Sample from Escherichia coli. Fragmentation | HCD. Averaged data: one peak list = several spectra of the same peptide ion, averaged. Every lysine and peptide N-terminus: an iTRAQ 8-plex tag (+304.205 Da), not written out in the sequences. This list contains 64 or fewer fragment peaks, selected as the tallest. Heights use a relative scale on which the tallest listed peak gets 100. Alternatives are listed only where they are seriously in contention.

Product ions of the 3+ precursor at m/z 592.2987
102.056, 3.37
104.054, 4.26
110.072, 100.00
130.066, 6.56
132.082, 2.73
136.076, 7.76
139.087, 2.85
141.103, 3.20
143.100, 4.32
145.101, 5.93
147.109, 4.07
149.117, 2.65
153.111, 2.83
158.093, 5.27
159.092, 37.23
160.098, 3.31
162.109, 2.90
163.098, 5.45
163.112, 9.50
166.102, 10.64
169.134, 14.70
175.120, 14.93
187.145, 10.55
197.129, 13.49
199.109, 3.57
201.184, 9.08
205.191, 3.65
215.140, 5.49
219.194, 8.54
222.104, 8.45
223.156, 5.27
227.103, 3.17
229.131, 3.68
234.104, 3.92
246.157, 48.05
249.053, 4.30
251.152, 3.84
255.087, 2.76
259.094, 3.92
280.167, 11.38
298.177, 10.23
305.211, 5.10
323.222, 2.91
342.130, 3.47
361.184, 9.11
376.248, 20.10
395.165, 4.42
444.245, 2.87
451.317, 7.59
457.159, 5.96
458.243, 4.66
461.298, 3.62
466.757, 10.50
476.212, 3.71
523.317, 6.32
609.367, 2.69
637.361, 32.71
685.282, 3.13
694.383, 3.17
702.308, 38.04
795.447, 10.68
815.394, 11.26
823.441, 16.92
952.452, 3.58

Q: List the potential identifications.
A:
#1 AFNWHLPEDDAR | near certain

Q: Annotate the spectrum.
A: 175.120 y1, 246.157 y2, 361.184 y3, 476.212 y4, 702.308 y6, 815.394 y7, 952.452 y8, 376.248 b1, 523.317 b2, 637.361 b3, 823.441 b4, 158.093 y1-17, 229.131 y2-17, 685.282 y6-17, 609.367 a3, 795.447 a4, 199.109 internal PE-28, 223.156 internal HL-28, 227.103 internal PE, 251.152 internal HL, 342.130 internal PED, 457.159 internal PEDD, 102.056 imm(E), 110.072 imm(H), 159.092 imm(W), 305.211 tag ion, 160.098 imm(W) iso1

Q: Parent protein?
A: UPF0053 inner membrane protein YfjD (yfjD, P37908), residues 363 to 374.

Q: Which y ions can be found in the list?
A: y1, y2, y3, y4, y6, y7 and y8.